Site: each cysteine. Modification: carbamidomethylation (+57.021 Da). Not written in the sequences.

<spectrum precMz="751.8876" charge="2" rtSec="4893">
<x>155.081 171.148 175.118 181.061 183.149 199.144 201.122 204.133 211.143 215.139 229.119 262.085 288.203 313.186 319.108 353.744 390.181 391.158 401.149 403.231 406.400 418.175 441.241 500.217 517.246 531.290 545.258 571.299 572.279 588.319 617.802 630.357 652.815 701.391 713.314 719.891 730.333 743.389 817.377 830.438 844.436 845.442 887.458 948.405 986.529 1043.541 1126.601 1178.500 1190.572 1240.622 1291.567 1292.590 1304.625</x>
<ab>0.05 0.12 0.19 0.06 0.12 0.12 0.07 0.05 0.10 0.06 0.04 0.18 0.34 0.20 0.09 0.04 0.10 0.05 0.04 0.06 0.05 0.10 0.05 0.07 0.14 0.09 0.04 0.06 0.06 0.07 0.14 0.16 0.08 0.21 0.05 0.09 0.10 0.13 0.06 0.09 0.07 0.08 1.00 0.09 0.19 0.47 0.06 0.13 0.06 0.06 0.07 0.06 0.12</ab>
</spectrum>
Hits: {"VVNM[Oxidation]GVGEAVQDIR": "99%"}
Formula: C62H107N19O22S
Theoretical neutral mass: 1501.7559 Da
Backbone bonds with an ion: 12 of 13
Neutral mass: 1501.761 Da
Termini: one end was not made by the enzyme
Explained peaks:
* 171.148 = a2
* 175.118 = y1
* 199.144 = b2
* 201.122 = internal DI-CO
* 229.119 = internal DI
* 262.085 = internal NM[Oxidation]
* 288.203 = y2
* 313.186 = b3
* 319.108 = internal NM[Oxidation]G
* 403.231 = y3
* 418.175 = internal VNM[Oxidation]G
* 500.217 = b5-NH3
* 517.246 = b5
* 531.290 = y4
* 630.357 = y5
* 652.815 = y12^2
* 701.391 = y6
* 719.891 = parent-CH4SO^2
* 830.438 = y7
* 887.458 = y8
* 986.529 = y9
* 1043.541 = y10
* 1190.572 = y11
* 1240.622 = y12-CH4SO
* 1304.625 = y12

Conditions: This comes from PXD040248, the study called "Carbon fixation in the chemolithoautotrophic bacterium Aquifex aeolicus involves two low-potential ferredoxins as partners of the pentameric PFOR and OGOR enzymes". This sample is of Aquifex aeolicus origin. Experimental condition: strain: VF5; material: cells; medium: SME mineral medium with thiosulfate under H2/CO2; time: late exponential phase; extract: total protein extract (5% SDS), S-Trap digestion. Enzyme used for proteolysis: trypsin. Recorded with HCD fragmentation (instrument: Q Exactive).